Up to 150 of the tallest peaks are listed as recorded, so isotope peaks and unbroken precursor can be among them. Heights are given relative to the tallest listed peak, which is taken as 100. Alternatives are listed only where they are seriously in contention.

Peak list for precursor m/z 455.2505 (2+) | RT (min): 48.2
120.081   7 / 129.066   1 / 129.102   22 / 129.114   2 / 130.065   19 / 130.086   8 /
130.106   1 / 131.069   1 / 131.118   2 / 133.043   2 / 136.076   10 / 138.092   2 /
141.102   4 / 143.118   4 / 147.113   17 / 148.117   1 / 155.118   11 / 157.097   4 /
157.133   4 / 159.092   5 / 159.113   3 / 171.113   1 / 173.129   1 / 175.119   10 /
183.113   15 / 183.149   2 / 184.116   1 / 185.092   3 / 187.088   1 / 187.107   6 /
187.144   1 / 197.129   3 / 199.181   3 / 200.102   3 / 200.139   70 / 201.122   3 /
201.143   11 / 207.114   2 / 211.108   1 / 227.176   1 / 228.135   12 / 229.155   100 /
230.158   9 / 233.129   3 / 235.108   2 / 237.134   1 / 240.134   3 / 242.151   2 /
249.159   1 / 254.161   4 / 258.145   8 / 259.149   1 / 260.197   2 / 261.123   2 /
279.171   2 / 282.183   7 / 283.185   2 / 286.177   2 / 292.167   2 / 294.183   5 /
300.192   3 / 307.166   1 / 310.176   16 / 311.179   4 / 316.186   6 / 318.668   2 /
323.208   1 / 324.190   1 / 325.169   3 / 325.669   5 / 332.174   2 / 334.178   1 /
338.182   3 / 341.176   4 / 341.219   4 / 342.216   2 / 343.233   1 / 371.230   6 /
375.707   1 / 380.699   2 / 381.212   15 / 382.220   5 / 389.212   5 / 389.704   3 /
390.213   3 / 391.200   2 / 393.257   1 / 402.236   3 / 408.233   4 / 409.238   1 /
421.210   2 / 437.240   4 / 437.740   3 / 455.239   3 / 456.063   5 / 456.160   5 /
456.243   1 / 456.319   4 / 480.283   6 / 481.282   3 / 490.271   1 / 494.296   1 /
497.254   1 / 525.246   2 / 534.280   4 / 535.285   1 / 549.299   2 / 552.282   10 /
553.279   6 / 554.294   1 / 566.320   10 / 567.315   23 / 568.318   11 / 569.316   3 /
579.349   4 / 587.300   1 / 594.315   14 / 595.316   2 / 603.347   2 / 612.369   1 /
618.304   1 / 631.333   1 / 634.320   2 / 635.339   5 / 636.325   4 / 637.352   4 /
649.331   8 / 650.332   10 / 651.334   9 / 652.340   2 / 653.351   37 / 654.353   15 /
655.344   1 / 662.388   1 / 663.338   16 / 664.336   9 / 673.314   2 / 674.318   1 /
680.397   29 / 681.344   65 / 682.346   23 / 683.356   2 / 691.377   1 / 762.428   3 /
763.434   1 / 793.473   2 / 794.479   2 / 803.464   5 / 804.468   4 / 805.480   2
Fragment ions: y2+ +PL at 229.155; y3+ +S at 316.186; b2+ +RP at 254.161; b4+ +PG at 408.233; b5+ +W at 594.315; b6+ +S at 681.344; b6++ at 341.176; b7++ +P at 389.704; b2-NH3+ at 237.134; b6-H2O+ at 663.338; b6-H2O++ at 332.174; b7-H2O++ at 380.699; a1+ at 129.114; a5+ at 566.320; a6+ at 653.351; int. PPGWS at 525.246; imm W at 159.092; y2+ 13C at 230.158; b4+ 13C at 409.238; b5+ 13C at 595.316; a6+ 13C at 654.353; b6-H2O+ 13C at 664.336; b6+ 13C at 682.346; b6+ 13C2 at 683.356
Interpretation: RPPGWSPL
Confidence: 0.90
Modifications: none
Molecular formula: C43H64N12O10
Theoretical neutral mass: 908.4868 Da
Precursor mass error: -0.4 ppm
Share of listed intensity explained: 35%
Bond coverage: 5 of 7
From protein: Cystatin kininogen-type domain-containing protein (kng1, A0A8P4KQN8)
Cleavage: one end was not made by the enzyme
Order not shown by the fragments: R1-P2, P3-G4

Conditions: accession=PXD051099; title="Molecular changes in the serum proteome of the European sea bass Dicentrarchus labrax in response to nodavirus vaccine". The sample analysed here came from Dicentrarchus labrax. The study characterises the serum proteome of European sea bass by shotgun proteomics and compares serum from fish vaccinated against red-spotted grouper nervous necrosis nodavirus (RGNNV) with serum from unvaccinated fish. Experimental condition: material: blood serum. Protease for the digest: trypsin. Acquisition was done on Orbitrap Exploris 480.